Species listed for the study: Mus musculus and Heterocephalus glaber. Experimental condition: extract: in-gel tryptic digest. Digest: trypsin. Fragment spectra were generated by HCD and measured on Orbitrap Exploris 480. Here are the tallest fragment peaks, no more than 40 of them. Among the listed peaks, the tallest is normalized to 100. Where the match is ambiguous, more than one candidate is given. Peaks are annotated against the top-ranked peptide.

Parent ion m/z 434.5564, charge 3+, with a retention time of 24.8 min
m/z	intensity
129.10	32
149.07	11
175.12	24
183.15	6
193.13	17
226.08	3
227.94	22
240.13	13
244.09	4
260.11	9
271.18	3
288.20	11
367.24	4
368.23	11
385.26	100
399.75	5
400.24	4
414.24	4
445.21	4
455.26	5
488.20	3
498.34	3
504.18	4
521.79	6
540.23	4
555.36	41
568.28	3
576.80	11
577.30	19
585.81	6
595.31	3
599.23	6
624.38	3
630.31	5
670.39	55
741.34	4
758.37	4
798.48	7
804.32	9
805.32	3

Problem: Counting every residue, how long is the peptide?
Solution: 11 residues in total.

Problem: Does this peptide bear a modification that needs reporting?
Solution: Yes. Present: deamidation on N6.

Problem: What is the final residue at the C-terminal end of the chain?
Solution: R (arginine).

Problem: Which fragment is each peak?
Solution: 175.12 is y1+, 288.20 is y2+, 385.26 is y3+, 193.13 is y3++, 498.34 is y4+, 555.36 is y5+, 670.39 is y6+, 798.48 is y7+, 399.75 is y7++, 521.79 is y9++, 585.81 is y10++, 260.11 is b2+, 504.18 is b4+, 804.32 is b7+, 271.18 is y2-NH3+, 367.24 is y3-H2O+, 368.23 is y3-NH3+, 455.26 is y8-H2O++, 577.30 is y10-NH3++, 244.09 is internal QD, 414.24 is internal KN[Deamidated]GI

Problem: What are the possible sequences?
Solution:
#1 MQDEKN[Deamidated]GIPIR, 99%

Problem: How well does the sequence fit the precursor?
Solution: The calculated m/z comes out at 434.5555, for an error of +2.2 ppm.